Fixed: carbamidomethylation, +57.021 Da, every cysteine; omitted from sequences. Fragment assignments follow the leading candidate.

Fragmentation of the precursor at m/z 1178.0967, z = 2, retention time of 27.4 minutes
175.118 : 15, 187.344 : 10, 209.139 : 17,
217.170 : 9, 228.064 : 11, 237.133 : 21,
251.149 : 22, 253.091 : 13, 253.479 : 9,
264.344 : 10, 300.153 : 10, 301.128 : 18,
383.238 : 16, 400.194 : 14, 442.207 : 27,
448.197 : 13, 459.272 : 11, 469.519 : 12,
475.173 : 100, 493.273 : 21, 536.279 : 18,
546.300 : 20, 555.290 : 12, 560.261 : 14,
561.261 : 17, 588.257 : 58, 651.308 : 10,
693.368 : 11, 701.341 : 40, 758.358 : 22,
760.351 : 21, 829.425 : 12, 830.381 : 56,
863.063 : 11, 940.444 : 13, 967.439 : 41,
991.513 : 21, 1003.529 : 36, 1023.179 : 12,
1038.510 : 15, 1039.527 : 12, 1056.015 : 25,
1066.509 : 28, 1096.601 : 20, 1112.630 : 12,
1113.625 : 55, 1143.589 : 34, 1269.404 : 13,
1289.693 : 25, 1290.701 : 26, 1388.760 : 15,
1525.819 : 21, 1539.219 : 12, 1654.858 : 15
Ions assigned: 383.24 = y3 +HVK, 546.30 = y4 +Y, 693.37 = y5 +F, 1003.53 = y8 +PNV, 1289.69 = y11 +GTK, 1388.76 = y12 +V, 1525.82 = y13 +H, 1654.86 = y14 +E, 475.17 = b3 +[+43.0058]-MYH, 588.26 = b4 +L, 701.34 = b5 +L, 830.38 = b6 +E, 967.44 = b7 +H, 1066.51 = b8 +V, 560.26 = a4, 1038.51 = a8, 209.14 = internal-HV-28, 237.13 = internal-HV, 251.15 = internal-HL, 301.13 = internal-YH, 400.19 = internal-YHV, 448.20 = internal-FYH, 493.27 = internal-HLLE, 758.36 = internal-PNVFYH, 1290.70 = y11 iso1
Proposed sequence: [+43.0058]-MYHLLEHVGTKPNVFYHVK - probable
Modifications: carbamylation on the N-terminus
Calculated mass: 2354.1994 Da
Share of listed intensity explained: 60%
Bonds covered: 10 of 18
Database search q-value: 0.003
Species: Flavobacterium johnsoniae
Order not shown by the fragments: M1-H3, G9-K11, P12-V14, H17-K19

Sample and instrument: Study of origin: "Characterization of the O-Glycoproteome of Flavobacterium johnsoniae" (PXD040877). The sample comes from Flavobacterium johnsoniae UW101. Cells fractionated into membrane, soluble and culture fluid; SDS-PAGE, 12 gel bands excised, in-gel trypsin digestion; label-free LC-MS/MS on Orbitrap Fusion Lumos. Recorded for this sample: strain: UW101; material: soluble fraction; extract: SDS-PAGE gel bands, trypsin digest. Cleavage enzyme: trypsin. Instrument of acquisition: Orbitrap Fusion Lumos.